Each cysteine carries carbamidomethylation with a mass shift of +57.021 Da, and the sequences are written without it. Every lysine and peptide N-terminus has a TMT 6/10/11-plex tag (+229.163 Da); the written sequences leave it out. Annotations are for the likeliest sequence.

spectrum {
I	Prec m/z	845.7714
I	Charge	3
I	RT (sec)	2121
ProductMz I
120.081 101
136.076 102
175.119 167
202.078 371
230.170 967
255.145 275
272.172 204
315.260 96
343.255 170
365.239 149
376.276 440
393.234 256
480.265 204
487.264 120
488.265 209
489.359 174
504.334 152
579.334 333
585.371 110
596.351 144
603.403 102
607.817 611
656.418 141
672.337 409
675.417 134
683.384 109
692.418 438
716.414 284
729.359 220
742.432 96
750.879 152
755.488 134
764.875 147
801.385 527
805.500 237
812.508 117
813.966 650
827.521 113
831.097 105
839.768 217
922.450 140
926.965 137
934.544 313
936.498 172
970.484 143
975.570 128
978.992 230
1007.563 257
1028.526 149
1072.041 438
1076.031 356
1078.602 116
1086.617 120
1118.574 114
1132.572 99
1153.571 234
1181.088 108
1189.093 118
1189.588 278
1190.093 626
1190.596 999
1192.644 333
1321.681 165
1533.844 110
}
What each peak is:
- 175.119: y1
- 272.172: y2
- 596.351: y5
- 683.384: y6
- 1007.563: y9
- 1078.602: y10
- 1192.644: y11
- 801.385: y15²⁺
- 922.450: y17²⁺
- 978.992: y18²⁺
- 1028.526: y19²⁺
- 1072.041: y20²⁺
- 393.234: b1
- 480.265: b2
- 579.334: b3
- 692.418: b4
- 805.500: b5
- 934.544: b6
- 255.145: y2-NH3
- 970.484: y18-NH3²⁺
- 365.239: a1
- 839.768: precursor-H2O³⁺
- 136.076: immonium Y
- 230.170: tag ion
Match: YSVLIEGNTDNAPLNSPNLPR + a sodium ion in place of a proton (+21.982 Da) (site open), probable, 90%
Neutral mass: 2534.292 Da

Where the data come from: The sample derives from Chryseobacterium sp. P567. The protease used was trypsin. The measurements used Orbitrap Exploris 480 as the mass spectrometer and HCD for fragmentation.